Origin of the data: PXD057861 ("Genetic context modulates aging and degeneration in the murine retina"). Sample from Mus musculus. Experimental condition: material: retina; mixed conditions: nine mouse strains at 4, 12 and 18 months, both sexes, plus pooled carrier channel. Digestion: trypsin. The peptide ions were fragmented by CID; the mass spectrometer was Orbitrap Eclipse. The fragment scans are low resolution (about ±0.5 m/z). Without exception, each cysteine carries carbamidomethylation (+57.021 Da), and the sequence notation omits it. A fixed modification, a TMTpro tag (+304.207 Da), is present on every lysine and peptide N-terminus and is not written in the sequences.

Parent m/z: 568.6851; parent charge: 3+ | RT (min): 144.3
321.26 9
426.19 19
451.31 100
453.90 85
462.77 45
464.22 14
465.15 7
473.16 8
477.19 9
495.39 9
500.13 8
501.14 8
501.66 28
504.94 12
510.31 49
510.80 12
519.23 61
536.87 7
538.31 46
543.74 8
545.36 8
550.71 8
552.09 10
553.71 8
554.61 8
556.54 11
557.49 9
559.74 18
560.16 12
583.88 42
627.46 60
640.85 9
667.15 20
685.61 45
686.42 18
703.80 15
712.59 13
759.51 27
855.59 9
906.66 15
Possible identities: {"IPMLFLFSK": "confident"}
Mods: only the fixed ones
Calculated monoisotopic mass: 1703.0341 Da
Mass error: -0.4 ppm
Cleavages seen: 5 of 8
Protein match: ER degradation-enhancing alpha-mannosidase-like protein 3 (Edem3, Q2HXL6)
Location: 763-771
Protein's organism: Mus musculus
Neutral mass: 1703.033 Da
Peak identities: y1 (451.31); b5++ (453.90); b6-H2O++ (501.14); b6++ (510.31); y2 (538.31); b7++ (583.88); b8++ (627.46); y3 (685.61); y3 M+1 (686.42); b4 (759.51); b5 (906.66)